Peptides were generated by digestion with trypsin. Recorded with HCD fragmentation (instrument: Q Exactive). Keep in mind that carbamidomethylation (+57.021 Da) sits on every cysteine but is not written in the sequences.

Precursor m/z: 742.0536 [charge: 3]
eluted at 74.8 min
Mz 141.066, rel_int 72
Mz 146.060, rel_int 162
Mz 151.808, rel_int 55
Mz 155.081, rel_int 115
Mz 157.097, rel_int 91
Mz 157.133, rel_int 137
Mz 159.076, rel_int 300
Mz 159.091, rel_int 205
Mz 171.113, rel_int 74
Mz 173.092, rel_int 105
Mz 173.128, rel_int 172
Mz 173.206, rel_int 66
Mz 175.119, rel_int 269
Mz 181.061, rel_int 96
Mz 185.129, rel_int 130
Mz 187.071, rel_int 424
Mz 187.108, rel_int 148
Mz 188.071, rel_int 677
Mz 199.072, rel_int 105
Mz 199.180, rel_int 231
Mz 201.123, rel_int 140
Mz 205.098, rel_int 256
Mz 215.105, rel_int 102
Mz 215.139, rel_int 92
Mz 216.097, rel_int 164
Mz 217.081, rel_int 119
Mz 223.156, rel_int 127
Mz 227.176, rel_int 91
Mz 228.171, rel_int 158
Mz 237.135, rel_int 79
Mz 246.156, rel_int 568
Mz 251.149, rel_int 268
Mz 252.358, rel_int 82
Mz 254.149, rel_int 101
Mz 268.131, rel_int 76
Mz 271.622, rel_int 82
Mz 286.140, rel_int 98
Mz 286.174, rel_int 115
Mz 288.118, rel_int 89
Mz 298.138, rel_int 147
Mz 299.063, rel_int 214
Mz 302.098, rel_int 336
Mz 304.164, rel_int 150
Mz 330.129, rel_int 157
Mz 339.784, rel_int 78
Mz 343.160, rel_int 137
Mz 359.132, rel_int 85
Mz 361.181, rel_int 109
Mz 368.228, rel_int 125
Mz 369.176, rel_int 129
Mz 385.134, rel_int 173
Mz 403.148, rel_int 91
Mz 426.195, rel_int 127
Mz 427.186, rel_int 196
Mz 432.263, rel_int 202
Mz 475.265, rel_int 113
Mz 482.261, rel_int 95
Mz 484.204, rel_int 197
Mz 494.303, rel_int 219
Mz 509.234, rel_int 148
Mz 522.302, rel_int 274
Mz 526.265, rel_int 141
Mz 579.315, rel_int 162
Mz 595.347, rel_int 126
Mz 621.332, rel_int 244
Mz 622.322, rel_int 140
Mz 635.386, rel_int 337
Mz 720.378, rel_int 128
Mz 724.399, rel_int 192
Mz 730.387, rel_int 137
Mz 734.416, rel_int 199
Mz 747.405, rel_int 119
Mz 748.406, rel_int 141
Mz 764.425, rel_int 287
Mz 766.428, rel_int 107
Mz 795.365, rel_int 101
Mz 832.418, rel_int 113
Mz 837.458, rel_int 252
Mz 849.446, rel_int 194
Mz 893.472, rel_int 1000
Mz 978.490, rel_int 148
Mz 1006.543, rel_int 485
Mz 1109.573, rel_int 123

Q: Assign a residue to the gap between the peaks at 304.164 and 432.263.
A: Gap 128.099: lysine (K), residue mass 128.095.

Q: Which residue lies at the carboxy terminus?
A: Tryptophan, W.

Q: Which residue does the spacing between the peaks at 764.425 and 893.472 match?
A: The two peaks differ by 129.047; this matches glutamate (E), residue mass 129.043.

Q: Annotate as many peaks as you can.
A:
205.10 → y1 +W
304.16 → y2 +V
432.26 → y3 +K
747.41 → y6 +DTV
185.13 → b2 +AL
286.17 → b3 +T
522.30 → b5 +VH
635.39 → b6 +L
764.43 → b7 +E
893.47 → b8 +E
1006.54 → b9 +L
730.39 → y6-NH3
157.13 → a2
268.13 → VGE-H2O internal
286.14 → VGE internal
288.12 → ADT internal
302.10 → GED internal
509.23 → HLEE internal
159.09 → Imm-W

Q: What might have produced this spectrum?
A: ALTVHLEELVGEDADTVKVW - 0.99

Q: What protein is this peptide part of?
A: Ran guanine nucleotide release factor (MMYC01_201345, A0A175WH52), residues 70 to 89.

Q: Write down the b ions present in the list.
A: b2, b3, b5, b6, b7, b8 and b9.